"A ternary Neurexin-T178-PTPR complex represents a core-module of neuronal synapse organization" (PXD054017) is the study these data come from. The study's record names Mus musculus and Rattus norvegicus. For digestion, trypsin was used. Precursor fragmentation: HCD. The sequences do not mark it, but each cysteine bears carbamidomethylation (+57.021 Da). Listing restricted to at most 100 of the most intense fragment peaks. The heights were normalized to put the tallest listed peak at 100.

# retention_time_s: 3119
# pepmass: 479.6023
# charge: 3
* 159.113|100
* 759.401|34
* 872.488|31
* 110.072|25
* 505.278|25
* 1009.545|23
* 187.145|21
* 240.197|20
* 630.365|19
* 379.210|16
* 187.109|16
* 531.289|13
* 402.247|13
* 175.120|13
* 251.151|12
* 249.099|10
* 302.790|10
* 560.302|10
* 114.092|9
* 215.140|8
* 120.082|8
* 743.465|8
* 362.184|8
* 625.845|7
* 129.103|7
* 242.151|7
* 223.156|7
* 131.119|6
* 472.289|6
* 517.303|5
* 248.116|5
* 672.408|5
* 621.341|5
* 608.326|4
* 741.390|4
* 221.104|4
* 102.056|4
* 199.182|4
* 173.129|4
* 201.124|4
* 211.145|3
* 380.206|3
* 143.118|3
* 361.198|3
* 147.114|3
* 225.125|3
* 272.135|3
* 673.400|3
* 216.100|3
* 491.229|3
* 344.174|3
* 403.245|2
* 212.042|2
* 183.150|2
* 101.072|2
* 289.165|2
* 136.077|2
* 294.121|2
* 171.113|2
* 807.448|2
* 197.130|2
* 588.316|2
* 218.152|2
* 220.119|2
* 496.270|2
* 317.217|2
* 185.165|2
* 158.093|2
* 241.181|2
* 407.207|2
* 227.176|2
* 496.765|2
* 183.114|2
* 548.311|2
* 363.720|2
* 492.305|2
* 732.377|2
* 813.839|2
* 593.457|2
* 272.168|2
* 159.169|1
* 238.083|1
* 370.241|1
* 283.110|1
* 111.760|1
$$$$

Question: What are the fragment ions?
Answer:
175.120	y1 +R
289.165	y2 +N
402.247	y3 +L
531.289	y4 +E
630.365	y5 +V
759.401	y6 +E
380.206	y6++
872.488	y7 +L
1009.545	y8 +H
505.278	y8++
625.845	y10++ +IQ
187.109	b2 +SV
807.448	b7
158.093	y1-NH3
272.135	y2-NH3
741.390	y6-H2O
496.270	y8-H2O++
496.765	y8-NH3++
560.302	y9-H2O++
159.113	a2
223.156	int. HL-CO
242.151	int. IQ
251.151	int. HL
379.210	int. IQH
101.072	imm(Q)
102.056	imm(E)
110.072	imm(H)

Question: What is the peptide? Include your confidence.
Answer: SVIQHLEVELNR
How sure: secure

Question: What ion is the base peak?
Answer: mz=159.113; ion=a2; description=the first 2 residues (SV), charge 1+, minus CO